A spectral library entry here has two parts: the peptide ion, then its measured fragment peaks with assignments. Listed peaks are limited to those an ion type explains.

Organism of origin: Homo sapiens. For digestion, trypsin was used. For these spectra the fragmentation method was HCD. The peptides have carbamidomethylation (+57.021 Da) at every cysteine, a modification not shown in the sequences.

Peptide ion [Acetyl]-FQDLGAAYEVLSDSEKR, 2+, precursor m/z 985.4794
120.081 [20](F immonium) 136.075 [9](Y immonium)
162.091 [17](a1) 175.119 [18](y1)
190.086 [27](b1) 201.123 [3](internal LS)
216.097 [4](internal QD-CO) 244.092 [64](internal QD)
303.213 [19](y2) 318.144 [36](b2)
357.176 [7](internal QDL) 414.196 [7](internal QDLG)
416.142 [6](b3-NH3) 433.170 [100](b3)
518.260 [6](a4) 519.288 [28](y4)
546.255 [39](b4) 585.268 [4](b5-H2O)
603.276 [67](b5) 648.821 [4](y11++)
674.310 [32](b6) 684.338 [3](y12++)
684.839 [4](y12++ 13C) 712.849 [5](y13++)
721.345 [32](y6) 745.347 [18](b7)
769.399 [8](y14++) 769.895 [11](y14++ 13C)
834.431 [32](y7) 882.429 [6](y16-NH3++)
908.420 [3](b8) 933.500 [27](y8)
1044.528 [3](y9-H2O) 1062.539 [34](y9)
1225.602 [48](y10) 1296.641 [51](y11)
1367.676 [20](y12) 1424.698 [61](y13)
1537.789 [8](y14) 1652.818 [10](y15)
Chance of being right: 0.99